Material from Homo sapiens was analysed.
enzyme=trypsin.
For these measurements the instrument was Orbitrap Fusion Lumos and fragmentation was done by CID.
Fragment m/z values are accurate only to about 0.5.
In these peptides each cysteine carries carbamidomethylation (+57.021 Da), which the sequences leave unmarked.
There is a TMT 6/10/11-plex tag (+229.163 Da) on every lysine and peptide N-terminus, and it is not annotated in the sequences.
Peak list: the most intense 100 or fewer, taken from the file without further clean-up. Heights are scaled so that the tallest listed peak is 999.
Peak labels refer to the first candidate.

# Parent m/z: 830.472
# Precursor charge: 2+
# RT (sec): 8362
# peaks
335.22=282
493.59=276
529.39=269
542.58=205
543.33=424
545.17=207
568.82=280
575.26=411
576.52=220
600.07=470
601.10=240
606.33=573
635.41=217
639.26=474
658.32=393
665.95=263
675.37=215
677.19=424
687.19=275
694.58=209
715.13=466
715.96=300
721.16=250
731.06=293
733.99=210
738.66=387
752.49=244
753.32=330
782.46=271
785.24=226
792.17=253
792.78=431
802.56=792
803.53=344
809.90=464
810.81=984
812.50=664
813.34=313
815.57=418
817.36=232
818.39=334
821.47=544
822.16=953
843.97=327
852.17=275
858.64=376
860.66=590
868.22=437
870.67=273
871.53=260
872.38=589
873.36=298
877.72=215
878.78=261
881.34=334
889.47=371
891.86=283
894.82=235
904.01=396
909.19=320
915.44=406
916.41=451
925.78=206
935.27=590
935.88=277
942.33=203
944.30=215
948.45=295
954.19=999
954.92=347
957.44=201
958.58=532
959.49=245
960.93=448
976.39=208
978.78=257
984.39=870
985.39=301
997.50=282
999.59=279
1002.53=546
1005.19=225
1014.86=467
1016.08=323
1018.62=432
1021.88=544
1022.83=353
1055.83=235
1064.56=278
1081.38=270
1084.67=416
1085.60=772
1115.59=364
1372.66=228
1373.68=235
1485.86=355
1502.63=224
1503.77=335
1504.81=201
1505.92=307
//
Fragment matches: b5 802.56; b7 1002.53; prec-H2O^2 821.47; y9 1018.62; y6 658.32; y8 858.64; b6 889.47; b8 1115.59; b12 1485.86; b5 isotope 803.53; b3 529.39; y12 1373.68; b11 1372.66; b5-NH3 785.24; y5 545.17
Peptide: GNQLCSLISGIIR
Est. probability: 99%
Chemical formula: C68[13C]4H127N20[15N]O21S; Monoisotopic mass: 1658.9341 Da; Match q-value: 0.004; Protein match: mRNA export factor GLE1 (GLE1, Q53GS7); Measured neutral mass: 1658.929 Da; Residues whose order the peaks leave open: N2-Q3, S9-I11